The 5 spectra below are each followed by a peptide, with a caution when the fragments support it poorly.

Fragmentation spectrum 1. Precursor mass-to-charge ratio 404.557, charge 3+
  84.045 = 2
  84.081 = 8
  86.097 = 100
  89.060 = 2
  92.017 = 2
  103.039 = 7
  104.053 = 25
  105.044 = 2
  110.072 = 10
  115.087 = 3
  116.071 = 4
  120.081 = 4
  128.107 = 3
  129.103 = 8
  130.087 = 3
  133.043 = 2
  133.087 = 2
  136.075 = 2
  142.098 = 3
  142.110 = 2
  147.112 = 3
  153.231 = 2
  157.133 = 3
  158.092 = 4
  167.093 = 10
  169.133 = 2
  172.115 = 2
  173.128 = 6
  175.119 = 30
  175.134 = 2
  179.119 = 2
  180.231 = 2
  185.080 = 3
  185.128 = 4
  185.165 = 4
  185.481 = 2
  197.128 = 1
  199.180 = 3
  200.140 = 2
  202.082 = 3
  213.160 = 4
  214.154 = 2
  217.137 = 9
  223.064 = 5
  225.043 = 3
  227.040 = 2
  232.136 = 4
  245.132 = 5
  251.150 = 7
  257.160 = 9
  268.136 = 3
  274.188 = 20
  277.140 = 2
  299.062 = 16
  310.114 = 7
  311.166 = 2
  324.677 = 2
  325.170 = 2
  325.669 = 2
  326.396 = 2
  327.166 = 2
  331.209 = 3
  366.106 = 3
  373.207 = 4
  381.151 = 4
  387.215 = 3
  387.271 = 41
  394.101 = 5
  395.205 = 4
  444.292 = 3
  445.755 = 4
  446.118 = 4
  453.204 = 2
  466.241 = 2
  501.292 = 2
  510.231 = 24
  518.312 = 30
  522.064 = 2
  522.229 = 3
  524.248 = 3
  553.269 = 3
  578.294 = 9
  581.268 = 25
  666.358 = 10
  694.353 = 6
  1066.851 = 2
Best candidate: (+57.02)-SLHDAIMIVR
Chance of being right: 0.50
Lower-ranked matches: SLH(+57.02)DAIMIVR, probability 0.25
Neutral mass: 1210.649 Da
Interpreted peaks under the best match: 175.119 -> y(1); 274.188 -> y(2); 387.271 -> y(3); 518.312 -> y(4); 395.205 -> b(3); 510.231 -> b(4); 581.268 -> b(5); 694.353 -> b(6); 158.092 -> y(1)-NH3; 257.160 -> y(2)-NH3; 553.269 -> a(5); 666.358 -> a(6); 157.133 -> internal-AI-CO; 185.128 -> internal-AI; 185.165 -> internal-IV-CO; 213.160 -> internal-IV; 217.137 -> internal-IM-CO; 245.132 -> internal-IM; 251.150 -> internal-LH; 86.097 -> imm(L/I); 104.053 -> imm(M); 110.072 -> imm(H)

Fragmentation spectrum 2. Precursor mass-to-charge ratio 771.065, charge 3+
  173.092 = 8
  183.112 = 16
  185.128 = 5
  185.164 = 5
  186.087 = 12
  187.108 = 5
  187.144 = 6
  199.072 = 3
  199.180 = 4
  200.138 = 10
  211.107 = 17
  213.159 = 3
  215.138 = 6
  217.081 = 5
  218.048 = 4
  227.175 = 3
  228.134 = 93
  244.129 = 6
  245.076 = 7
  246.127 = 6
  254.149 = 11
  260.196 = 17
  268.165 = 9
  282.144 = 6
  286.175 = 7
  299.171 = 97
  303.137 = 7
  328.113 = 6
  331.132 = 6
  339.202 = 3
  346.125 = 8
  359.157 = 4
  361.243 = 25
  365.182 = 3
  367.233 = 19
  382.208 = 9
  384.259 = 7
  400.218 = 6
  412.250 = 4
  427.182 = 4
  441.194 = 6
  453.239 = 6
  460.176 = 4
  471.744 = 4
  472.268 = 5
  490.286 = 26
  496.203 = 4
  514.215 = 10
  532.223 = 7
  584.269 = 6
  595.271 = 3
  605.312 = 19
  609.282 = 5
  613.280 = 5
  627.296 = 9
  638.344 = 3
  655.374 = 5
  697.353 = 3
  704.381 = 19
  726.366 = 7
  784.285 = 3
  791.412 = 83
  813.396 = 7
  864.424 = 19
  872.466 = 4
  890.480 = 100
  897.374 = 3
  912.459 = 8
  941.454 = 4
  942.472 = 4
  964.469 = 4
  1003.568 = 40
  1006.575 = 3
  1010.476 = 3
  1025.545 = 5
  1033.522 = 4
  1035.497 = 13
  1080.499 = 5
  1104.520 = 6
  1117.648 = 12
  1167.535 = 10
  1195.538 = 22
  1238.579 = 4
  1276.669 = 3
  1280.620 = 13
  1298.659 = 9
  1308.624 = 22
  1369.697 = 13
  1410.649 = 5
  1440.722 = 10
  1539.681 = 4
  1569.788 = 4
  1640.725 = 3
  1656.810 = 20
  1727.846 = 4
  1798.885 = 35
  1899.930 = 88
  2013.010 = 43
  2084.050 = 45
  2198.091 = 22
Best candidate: no peptide assigned
Neutral mass: 2310.173 Da

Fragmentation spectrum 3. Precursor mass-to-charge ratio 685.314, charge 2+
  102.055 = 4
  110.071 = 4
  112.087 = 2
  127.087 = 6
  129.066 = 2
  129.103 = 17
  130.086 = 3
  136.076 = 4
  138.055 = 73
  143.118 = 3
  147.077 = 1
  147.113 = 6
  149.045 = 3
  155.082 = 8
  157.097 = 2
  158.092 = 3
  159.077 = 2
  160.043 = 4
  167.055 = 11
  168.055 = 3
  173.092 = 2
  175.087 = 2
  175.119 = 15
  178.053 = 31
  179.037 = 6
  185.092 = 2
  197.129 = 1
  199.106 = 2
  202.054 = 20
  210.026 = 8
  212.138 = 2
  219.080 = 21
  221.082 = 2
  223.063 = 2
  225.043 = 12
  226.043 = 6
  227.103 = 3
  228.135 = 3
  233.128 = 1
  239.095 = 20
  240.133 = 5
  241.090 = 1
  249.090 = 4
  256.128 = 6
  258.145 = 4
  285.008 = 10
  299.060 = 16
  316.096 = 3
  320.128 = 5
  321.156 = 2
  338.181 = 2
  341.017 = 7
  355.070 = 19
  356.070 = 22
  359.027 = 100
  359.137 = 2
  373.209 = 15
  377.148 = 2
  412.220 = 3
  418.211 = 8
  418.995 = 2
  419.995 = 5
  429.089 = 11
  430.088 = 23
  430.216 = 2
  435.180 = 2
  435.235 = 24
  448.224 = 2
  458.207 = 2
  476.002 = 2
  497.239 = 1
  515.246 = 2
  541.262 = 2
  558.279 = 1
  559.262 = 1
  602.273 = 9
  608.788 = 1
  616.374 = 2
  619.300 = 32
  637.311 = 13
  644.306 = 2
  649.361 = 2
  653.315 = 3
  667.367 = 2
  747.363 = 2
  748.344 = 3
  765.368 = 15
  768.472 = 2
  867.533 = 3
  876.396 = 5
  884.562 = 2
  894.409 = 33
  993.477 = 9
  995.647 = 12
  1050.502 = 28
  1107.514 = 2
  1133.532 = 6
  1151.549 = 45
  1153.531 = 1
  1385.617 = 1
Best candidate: AM(+15.99)TGVEQW(+15.99)PYR
Chance of being right: 0.75
Lower-ranked matches: none found
Neutral mass: 1368.613 Da
Interpreted peaks: 175.119 -> y(1); 338.181 -> y(2); 435.235 -> y(3); 637.311 -> y(4); 765.368 -> y(5); 894.409 -> y(6); 993.477 -> y(7); 497.239 -> y(7)²⁺; 1050.502 -> y(8); 1151.549 -> y(9); 219.080 -> b(2); 320.128 -> b(3); 377.148 -> b(4); 158.092 -> y(1)-NH3; 321.156 -> y(2)-NH3; 418.211 -> y(3)-NH3; 619.300 -> y(4)-H2O; 748.344 -> y(5)-NH3; 876.396 -> y(6)-H2O; 1133.532 -> y(9)-H2O; 155.082 -> b(2)-CH4SO; 256.128 -> b(3)-CH4SO; 359.137 -> b(4)-H2O; 412.220 -> b(5)-CH4SO; 458.207 -> b(5)-H2O; 541.262 -> b(6)-CH4SO; 653.315 -> precursor-CH4SO²⁺; 240.133 -> internal-TGV-H2O; 258.145 -> internal-TGV; 102.055 -> imm(E); 112.087 -> imm(R-NH3); 136.076 -> imm(Y)

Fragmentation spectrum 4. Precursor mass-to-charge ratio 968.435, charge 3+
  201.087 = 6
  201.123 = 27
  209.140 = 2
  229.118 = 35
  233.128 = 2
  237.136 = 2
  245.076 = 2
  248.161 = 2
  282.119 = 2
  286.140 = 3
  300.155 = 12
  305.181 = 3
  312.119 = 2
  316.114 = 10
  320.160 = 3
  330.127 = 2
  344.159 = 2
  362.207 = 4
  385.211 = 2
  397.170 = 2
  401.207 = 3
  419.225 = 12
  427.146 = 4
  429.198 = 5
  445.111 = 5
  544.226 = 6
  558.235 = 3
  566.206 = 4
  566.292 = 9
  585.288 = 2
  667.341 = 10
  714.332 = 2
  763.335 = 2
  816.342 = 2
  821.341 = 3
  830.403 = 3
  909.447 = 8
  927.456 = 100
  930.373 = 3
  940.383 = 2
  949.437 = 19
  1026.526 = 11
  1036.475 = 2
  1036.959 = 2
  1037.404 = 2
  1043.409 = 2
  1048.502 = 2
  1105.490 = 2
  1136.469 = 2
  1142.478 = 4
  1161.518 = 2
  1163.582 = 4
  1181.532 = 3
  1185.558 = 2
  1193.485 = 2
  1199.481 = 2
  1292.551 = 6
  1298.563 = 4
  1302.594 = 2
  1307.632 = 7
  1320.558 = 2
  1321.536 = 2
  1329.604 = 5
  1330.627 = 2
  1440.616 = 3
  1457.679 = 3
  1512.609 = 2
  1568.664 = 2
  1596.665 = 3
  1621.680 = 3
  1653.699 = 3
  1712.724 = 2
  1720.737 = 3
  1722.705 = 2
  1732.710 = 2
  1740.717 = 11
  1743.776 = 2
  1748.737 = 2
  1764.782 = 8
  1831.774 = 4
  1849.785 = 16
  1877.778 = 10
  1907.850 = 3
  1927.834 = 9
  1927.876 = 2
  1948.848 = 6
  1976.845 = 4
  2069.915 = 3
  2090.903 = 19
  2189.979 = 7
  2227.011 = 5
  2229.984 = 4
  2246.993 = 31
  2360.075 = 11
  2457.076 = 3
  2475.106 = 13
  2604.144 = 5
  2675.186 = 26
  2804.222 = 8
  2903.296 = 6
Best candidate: none found
Neutral mass: 2902.283 Da

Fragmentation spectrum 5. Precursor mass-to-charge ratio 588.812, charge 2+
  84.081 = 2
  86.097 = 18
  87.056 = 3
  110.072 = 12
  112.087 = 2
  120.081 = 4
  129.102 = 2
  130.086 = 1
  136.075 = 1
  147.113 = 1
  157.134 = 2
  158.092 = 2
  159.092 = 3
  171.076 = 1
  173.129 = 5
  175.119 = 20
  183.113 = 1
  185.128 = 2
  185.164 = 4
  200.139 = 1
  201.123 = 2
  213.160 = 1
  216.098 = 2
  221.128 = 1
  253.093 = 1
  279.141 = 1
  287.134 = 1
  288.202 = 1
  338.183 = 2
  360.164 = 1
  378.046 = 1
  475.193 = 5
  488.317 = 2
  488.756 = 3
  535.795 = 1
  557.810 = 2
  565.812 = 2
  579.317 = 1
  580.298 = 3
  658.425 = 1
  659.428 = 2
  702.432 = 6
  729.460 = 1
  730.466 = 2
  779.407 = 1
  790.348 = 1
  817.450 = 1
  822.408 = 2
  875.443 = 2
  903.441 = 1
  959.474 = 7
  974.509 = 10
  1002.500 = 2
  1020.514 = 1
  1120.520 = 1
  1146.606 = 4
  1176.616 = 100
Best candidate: SLHDAIMIVR, carrying a sodium ion in place of a proton (+21.982 Da) at an undetermined site
Chance of being right: 0.90
Lower-ranked matches: none found
Species: Mus musculus | Neutral mass: 1175.609 Da
Interpreted peaks: 175.119 -> y(1); 702.432 -> y(6); 488.756 -> y(8)²⁺; 201.123 -> b(2); 338.183 -> b(3); 475.193 -> b(4); 790.348 -> b(7); 903.441 -> b(8); 1002.500 -> b(9); 158.092 -> y(1)-NH3; 822.408 -> y(7)-NH3; 959.474 -> y(8)-NH3; 183.113 -> b(2)-H2O; 173.129 -> a(2); 875.443 -> a(8); 974.509 -> a(9); 580.298 -> precursor-NH3²⁺; 1176.616 -> precursor; 86.097 -> imm(L/I); 110.072 -> imm(H); 112.087 -> imm(R-NH3)

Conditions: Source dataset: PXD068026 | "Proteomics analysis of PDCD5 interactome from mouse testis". The sample analysed here came from Mus musculus. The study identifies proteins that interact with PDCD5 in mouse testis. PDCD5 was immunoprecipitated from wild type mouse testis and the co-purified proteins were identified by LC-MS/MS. Protein cleavage by trypsin. Note that the instrument was Q Exactive Plus. Fragments with a clear isotope pattern were recalculated as singly charged ions.